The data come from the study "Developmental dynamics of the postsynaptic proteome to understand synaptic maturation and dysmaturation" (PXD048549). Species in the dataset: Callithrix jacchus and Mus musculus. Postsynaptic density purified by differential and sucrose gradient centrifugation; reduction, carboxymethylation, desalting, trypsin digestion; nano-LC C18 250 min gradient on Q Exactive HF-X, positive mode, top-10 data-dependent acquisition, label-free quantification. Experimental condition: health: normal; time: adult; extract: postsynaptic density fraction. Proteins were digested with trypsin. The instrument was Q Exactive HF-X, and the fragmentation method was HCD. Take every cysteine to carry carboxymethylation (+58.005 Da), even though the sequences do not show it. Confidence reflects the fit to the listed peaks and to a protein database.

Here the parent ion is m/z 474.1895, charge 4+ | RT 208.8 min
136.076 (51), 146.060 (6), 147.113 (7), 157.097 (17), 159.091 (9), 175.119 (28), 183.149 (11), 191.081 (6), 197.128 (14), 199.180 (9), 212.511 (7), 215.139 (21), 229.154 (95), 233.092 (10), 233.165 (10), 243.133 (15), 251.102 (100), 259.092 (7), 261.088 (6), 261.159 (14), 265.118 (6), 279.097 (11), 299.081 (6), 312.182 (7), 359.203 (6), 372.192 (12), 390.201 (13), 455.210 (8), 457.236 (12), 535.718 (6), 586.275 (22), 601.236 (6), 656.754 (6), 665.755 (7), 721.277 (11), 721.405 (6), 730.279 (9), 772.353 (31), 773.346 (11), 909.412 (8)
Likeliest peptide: GVDYEEMCHWLCHR
Probability: 99%
Modified residues: only the fixed ones
Molecular formula: C80H112N22O26S3
Neutral mass: 1892.729 Da
Peptide ends: one end was not made by the enzyme
Assigned peaks:
Y immonium	136.08
b2	157.10
W immonium	159.09
y1	175.12
y6^2	455.21
y7^2	535.72
y4	586.28
y8^2	601.24
y9-H2O^2	656.75
y9^2	665.76
y10-H2O^2	721.28
y10^2	730.28
y5	772.35
y6	909.41